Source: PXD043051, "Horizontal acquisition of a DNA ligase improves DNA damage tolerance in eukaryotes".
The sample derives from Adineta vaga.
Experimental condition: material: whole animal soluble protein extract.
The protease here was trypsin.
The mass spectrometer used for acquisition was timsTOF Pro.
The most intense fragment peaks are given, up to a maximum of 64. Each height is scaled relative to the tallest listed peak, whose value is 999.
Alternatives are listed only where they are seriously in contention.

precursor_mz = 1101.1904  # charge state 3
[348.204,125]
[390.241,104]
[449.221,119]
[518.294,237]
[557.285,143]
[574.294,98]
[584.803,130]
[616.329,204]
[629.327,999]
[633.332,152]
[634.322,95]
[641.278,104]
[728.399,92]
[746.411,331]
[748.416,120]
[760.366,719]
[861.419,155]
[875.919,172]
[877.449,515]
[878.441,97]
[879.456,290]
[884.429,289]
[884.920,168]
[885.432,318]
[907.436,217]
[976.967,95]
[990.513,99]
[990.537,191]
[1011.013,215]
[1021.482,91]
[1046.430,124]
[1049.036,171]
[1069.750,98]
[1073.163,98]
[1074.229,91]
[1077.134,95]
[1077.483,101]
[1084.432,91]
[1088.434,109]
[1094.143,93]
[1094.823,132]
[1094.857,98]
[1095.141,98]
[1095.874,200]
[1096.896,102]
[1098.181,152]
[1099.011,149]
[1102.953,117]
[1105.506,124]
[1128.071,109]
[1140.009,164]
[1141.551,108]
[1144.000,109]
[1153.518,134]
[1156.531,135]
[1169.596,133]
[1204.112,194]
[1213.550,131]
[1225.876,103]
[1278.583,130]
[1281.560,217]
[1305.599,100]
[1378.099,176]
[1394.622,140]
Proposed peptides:
* AIYAVDLMLDES(fo)GQPYLLEMNFMPDIER (prob. 0.80)
Measured neutral mass: 3300.549 Da
Peak labels:
internal YLL	390.241
b5+	518.294
y5+	629.327
b6+	633.332
y10++	641.278
b7-H2O+	728.399
b7+	746.411
y6+	760.366
y14-NH3++	875.919
b8+	877.449
y14++	884.429
y7+	907.436
y16++	976.967
b9+	990.537
y8+	1021.482
y18++	1099.011
y19++	1156.531
y21++	1278.583
y10+	1281.560